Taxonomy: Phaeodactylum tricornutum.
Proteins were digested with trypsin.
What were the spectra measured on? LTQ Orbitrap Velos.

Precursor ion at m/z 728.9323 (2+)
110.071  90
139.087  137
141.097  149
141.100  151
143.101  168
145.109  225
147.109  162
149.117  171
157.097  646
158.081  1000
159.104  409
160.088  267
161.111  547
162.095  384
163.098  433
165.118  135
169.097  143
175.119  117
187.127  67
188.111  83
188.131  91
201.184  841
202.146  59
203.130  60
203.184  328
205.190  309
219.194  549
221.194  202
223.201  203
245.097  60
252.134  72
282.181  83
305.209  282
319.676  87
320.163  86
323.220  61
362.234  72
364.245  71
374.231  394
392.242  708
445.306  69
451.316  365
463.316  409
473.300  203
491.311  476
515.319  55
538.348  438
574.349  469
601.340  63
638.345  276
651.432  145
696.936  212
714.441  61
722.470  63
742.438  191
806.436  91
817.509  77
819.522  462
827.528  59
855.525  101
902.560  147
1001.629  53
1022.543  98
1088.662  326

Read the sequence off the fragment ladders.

In neutral form, the 2+ precursor at m/z 728.9323 has a mass of 1455.850 Da.

y ions read from the C-terminal end; the starting point is water plus a proton (19.018):
y1 451.316: +432.298 = K(+304.21)
y2 538.348: +87.032 = S
y3 651.432: +113.084 = L/I
y4 722.470: +71.038 = A
y5 819.522: +97.052 = P
The last y ion falls 637.34 short of MH+, which corresponds to possibly F + W, or M(+15.99) + W, after taking off the terminal +304.21 (order not shown)

b series, N-terminal end first, starting from the mass of a proton (1.007):
b1 392.242: +391.235 = S with the terminal +304.21
b2 491.311: +99.069 = V
b3 638.345: +147.034 = M(+15.99)
b5 806.436: +168.091 = possibly A + P (order not shown)
(MH+ - H2O) less the final b ion: 632.41 = an unread stretch

Assigned peptide [iTRAQ8plex]-SVM[Oxidation]PAISK[iTRAQ8plex], theoretical mass 1455.858 Da. Caveat: nothing in these steps tells L from I.

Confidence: 99%
Matched peaks:
282.181  PAI internal
305.209  whole tag
364.245  a1+
392.242  b1+
451.316  y1+
463.316  a2+
473.300  b2-H2O+
491.311  b2+
538.348  y2+
574.349  b3-CH4SO+
638.345  b3+
651.432  y3+
696.936  parent-CH4SO++
722.470  y4+
742.438  b5-CH4SO+
806.436  b5+
819.522  y5+
855.525  b6-CH4SO+
902.560  y6-CH4SO+
1001.629  y7-CH4SO+